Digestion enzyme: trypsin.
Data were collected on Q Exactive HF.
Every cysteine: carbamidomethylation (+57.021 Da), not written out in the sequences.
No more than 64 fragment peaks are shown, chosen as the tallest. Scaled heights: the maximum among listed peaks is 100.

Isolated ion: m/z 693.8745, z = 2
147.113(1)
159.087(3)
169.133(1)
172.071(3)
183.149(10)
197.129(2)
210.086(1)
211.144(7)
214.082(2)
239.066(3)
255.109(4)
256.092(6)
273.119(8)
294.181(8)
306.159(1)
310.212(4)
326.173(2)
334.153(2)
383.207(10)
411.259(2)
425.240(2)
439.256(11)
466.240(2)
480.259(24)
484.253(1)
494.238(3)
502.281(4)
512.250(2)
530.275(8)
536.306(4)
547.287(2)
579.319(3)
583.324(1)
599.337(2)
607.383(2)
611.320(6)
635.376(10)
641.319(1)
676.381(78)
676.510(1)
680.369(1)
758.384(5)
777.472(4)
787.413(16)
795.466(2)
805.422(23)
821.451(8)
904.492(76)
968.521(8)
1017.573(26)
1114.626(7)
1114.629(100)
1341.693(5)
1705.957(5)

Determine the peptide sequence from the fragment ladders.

Precursor record: m/z 693.8745 | charge 2+ | neutral mass 1385.734 Da.

Starting from water plus a proton (19.018), the y series reads from the C-terminus:
y1 147.113: +128.095 = K
y2 294.181: +147.068 = F
y3 480.259: +186.078 = W
y5 676.381: +196.122 = maybe P + V; order not shown
y6 805.422: +129.041 = E
y7 904.492: +99.070 = V
y8 1017.573: +113.081 = L/I
y9 1114.629: +97.056 = P
Remaining mass between the last y ion and MH+: 272.11 = a gap, not read here

Here is the b series, read from the N-terminus and starting from a proton (1.007):
b2 172.071: +171.064 = maybe G + N; order not shown
b3 273.119: +101.048 = T

From these steps alone: [gap 171.064]TPLVE[gap 196.122]WFK. Leu and Ile weigh the same, so both are written L.

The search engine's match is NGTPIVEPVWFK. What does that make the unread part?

171.064 Da is NG, whose residues add up to 171.064.
196.122 Da is PV, whose residues add up to 196.121.
Calculated mass 1385.734 Da; observed 1385.734 Da.

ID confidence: 99%
Peak identities:
ion	m/z
y1	147.113
int PV-28	169.133
b2	172.071
int PI-28	183.149
int PV	197.129
int PI	211.144
b3-18	255.109
b3-17	256.092
b3	273.119
y2	294.181
int WF-28	306.159
int PIV	310.212
int VEP	326.173
int WF	334.153
int PVW	383.207
int TPIV	411.259
int VEPV	425.240
int PIVE	439.256
y3	480.259
int EPVW	512.250
int PVWF	530.275
int PIVEP	536.306
y10-18^2	599.337
int PIVEPV	635.376
y5	676.381
y6-18	787.413
y6	805.422
y7	904.492
y8	1017.573
y9	1114.629